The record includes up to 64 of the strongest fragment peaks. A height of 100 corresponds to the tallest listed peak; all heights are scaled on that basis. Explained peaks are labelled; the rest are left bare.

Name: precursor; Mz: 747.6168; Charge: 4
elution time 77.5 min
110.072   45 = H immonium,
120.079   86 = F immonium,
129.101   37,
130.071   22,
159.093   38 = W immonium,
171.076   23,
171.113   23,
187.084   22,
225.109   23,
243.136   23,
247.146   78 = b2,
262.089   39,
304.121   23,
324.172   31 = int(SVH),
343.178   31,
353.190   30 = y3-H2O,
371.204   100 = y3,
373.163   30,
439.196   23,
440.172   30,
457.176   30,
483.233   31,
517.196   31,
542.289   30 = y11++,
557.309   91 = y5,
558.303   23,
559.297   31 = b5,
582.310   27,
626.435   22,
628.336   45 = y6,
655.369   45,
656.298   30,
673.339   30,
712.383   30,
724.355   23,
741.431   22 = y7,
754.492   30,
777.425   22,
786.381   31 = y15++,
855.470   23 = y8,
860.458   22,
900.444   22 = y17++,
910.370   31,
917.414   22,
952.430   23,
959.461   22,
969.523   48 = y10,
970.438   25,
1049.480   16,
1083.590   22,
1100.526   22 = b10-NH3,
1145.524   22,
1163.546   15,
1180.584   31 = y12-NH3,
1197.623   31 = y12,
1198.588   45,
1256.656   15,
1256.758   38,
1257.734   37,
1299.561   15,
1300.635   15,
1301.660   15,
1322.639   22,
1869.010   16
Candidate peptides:
* VFTNPLSWGDAEVTC(cam)LNNGGNLASVHSK, 90%
Mods: carbamidomethylation on C15
Formula: C129H199N37O43S
Calculated monoisotopic mass: 2986.4243 Da
Cleavages seen: 12 of 27
Order not fixed by the main ion series: V1-F2, T3-P5, L6-A11, E12-V13, T14-L16, S24-V25, H26-K28

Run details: Sample origin: Cyprinus carpio. Digestion of the proteins employed trypsin. The peptides were measured on TripleTOF 5600.